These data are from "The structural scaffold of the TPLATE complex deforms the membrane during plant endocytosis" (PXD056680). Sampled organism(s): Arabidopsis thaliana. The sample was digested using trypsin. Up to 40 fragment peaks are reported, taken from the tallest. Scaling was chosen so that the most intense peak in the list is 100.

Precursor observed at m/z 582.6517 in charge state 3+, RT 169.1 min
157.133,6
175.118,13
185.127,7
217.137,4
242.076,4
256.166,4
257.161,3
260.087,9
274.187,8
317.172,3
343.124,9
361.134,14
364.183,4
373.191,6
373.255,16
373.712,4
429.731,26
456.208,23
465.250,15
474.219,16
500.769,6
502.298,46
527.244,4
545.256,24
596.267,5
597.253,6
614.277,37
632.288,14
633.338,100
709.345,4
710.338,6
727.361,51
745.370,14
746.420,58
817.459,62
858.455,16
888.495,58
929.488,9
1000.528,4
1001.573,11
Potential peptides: {"(+57.02)-SDTIASLLAALMEVVR": "55%", "SD(+57.02)TIASLLAALMEVVR": "15%", "something else": "30%"}
Same sequence; the site is what is uncertain.
Measured neutral mass: 1744.933 Da
Identified fragments for the first candidate:
* 175.118 = y1
* 274.187 = y2
* 373.255 = y3
* 502.298 = y4
* 633.338 = y5
* 317.172 = y5++
* 746.420 = y6
* 373.712 = y6++
* 817.459 = y7
* 888.495 = y8
* 1001.573 = y9
* 260.087 = b2
* 361.134 = b3
* 474.219 = b4
* 545.256 = b5
* 632.288 = b6
* 745.370 = b7
* 858.455 = b8
* 929.488 = b9
* 1000.528 = b10
* 257.161 = y2-NH3
* 242.076 = b2-H2O
* 343.124 = b3-H2O
* 456.208 = b4-H2O
* 527.244 = b5-H2O
* 614.277 = b6-H2O
* 727.361 = b7-H2O
* 157.133 = internal IA-CO
* 185.127 = internal IA
* 256.166 = internal LAA